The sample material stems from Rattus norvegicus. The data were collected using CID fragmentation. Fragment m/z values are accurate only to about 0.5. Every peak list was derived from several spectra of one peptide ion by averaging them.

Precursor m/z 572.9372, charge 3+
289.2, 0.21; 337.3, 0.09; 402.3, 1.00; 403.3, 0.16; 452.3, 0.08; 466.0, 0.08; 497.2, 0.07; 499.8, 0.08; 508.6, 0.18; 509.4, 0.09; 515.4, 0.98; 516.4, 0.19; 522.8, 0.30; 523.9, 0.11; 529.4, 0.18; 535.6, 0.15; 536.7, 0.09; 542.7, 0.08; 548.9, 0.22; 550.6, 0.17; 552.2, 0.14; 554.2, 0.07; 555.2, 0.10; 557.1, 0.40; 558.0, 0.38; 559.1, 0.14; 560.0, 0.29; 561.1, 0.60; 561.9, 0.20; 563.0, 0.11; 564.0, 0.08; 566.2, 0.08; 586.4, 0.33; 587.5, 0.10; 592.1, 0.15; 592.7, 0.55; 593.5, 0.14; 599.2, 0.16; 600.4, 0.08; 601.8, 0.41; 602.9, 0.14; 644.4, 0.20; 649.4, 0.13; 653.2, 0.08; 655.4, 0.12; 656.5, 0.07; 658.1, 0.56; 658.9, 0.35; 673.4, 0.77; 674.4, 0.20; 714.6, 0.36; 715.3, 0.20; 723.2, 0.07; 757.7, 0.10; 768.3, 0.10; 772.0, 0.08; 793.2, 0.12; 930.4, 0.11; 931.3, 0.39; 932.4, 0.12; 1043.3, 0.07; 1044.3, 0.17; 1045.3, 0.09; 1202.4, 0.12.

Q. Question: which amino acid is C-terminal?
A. Arginine [R].

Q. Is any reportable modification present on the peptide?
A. No modifications to list.

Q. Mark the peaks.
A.
289.2,y2 +NR
522.8,y9++
1202.4,y11 +SA
601.8,y11++
515.4,b5
673.4,b7 +SA
649.4,b13++
714.6,b14++ +M
772.0,b15++ +N
655.4,b7-H2O
516.4,b5 M+1
674.4,b7 M+1

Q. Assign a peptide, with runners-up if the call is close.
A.
* QLSADSAEAHSLSMNR (very likely, 95%)

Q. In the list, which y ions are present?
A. y2, y9 and y11.

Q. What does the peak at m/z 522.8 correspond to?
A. m/z 522.8 represents y9++, namely the last 9 residues (EAHSLSMNR), charge 2+.